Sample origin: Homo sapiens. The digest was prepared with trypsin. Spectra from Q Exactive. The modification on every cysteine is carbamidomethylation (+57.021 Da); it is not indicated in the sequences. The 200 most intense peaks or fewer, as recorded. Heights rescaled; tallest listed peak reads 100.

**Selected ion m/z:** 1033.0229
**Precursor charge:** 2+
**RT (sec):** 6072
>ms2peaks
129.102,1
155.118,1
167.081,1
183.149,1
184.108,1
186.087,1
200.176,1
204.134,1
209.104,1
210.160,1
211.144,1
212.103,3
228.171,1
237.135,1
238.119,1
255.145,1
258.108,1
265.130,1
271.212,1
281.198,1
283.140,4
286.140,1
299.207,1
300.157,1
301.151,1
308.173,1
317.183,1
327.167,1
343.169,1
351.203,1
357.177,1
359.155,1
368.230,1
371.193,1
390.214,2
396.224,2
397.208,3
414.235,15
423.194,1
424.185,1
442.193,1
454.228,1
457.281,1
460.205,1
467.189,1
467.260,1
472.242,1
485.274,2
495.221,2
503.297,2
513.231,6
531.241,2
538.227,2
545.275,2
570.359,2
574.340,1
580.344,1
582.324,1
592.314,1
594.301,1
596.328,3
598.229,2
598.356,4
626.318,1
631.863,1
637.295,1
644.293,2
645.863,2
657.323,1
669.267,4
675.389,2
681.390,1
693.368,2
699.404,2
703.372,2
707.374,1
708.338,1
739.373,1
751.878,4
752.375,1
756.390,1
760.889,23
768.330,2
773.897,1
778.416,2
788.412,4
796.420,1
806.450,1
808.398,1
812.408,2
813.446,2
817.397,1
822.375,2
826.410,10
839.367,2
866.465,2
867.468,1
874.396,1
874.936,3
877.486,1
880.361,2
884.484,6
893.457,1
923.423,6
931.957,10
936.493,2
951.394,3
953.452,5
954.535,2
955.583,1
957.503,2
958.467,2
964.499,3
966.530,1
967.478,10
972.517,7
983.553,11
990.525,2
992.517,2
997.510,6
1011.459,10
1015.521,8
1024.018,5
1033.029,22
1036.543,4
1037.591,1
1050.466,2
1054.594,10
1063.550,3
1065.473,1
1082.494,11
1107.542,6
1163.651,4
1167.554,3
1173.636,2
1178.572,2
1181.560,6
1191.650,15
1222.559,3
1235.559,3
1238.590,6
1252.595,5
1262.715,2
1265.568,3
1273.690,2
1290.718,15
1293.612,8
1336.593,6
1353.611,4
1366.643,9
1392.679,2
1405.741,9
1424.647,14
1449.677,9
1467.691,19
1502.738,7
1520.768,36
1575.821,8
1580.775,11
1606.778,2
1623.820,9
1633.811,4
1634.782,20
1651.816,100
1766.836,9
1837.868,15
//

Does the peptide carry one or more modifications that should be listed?
Modifications to report: none.

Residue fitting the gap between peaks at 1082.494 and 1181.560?
The gap amounts to 99.066; the matching residue is valine (V) at residue mass 99.068.

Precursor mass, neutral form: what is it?
2064.031 Da [(m/z − 1.00728) × 2].

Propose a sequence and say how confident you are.
KVADALTNAVAHVDDMPNAL [secure, 99%]

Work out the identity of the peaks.
184.108 internal PN-28, 186.087 internal NA, 200.176 a2, 209.104 internal AH, 210.160 b2-18, 211.144 b2-17, 212.103 internal PN, 228.171 b2, 237.135 internal HV, 258.108 internal ADA, 271.212 a3, 281.198 b3-18, 283.140 internal PNA, 286.140 internal VAD, 299.207 b3, 300.157 y3-17, 308.173 internal VAH, 317.183 y3, 357.177 internal VADA, 371.193 internal ADAL, 396.224 b4-18, 397.208 b4-17, 414.235 b4, 467.189 internal HVDD, 467.260 b5-18, 485.274 b5, 545.275 y5, 570.359 a6, 580.344 b6-18, 596.328 b12^2+, 598.356 b6, 645.863 b13^2+, 681.390 b7-18, 699.404 b7, 703.372 b14^2+, 751.878 b15-18^2+, 752.375 b15-18^2+ 13C, 760.889 b15^2+, 796.420 b8-17, 813.446 b8, 817.397 b16-18^2+, 826.410 b16^2+, 874.396 y8, 874.936 b17^2+, 884.484 b9, 931.957 b18^2+, 958.467 b19-18^2+, 966.530 b10-17, 967.478 b19^2+, 983.553 b10, 1011.459 y9, 1024.018 precursor-18^2+, 1033.029 precursor^2+, 1054.594 b11, 1065.473 y10-17, 1082.494 y10, 1163.651 a12, 1173.636 b12-18, 1181.560 y11, 1191.650 b12, 1252.595 y12, 1262.715 a13, 1273.690 b13-17, 1290.718 b13, 1366.643 y13, 1405.741 b14, 1449.677 y14-18, 1467.691 y14, 1520.768 b15, 1580.775 y15, 1623.820 a16, 1633.811 b16-18, 1634.782 b16-17, 1651.816 b16, 1766.836 y17, 1837.868 y18

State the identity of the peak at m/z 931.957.
mz=931.957; ion=b18^2+; description=the first 18 residues (KVADALTNAVAHVDDMPN), charge 2+

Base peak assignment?
m/z 1651.816 is labelled b16, which refers to the first 16 residues (KVADALTNAVAHVDDM), charge 1+.

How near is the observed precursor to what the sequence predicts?
By calculation the m/z is 1033.0228, which means an error of +0.1 ppm.

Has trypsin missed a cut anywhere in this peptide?
Missed sites: 1, after K1.